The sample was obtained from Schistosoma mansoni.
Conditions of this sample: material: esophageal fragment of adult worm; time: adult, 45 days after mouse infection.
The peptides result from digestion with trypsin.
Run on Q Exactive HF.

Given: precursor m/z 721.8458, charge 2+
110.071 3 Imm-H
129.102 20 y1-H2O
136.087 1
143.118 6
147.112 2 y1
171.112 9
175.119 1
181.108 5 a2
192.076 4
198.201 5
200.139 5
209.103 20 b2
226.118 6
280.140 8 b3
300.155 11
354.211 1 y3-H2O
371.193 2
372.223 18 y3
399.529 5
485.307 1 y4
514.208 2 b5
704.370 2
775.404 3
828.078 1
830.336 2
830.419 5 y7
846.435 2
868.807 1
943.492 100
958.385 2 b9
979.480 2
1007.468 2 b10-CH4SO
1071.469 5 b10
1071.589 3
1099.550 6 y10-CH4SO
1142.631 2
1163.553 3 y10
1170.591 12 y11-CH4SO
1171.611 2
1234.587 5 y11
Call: AHASM[Oxidation]VGC[Carbamidomethyl]QLPQK
Match confidence: confident
Elemental formula: C59H99N19O19S2
Matched intensity: 40%
Cleavages seen: 7 of 12
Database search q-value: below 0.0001
Observed mass: 1441.677 Da